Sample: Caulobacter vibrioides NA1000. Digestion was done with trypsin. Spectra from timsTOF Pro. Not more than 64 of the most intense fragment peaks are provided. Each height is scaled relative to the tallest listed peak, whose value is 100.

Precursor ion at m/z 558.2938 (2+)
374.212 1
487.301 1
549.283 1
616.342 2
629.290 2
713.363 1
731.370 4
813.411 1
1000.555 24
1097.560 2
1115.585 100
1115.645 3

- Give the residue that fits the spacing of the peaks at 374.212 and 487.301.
  gap=113.089; residue=leucine or isoleucine (L/I); residue mass=113.084

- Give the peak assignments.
  374.212 is y4 | 487.301 is y5 | 616.342 is y6 | 629.290 is b5 | 713.363 is y7-H2O | 731.370 is y7 | 813.411 is b7 | 1000.555 is y9 | 1115.585 is prec

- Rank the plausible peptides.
  DLRDEIAAGR, 0.99

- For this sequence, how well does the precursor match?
  Theory gives m/z 558.2938; the error is then 0.0 ppm.

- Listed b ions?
  b5 and b7.

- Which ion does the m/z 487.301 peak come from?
  The ion observed at m/z 487.301 is y5. It represents the last 5 residues (IAAGR), charge 1+.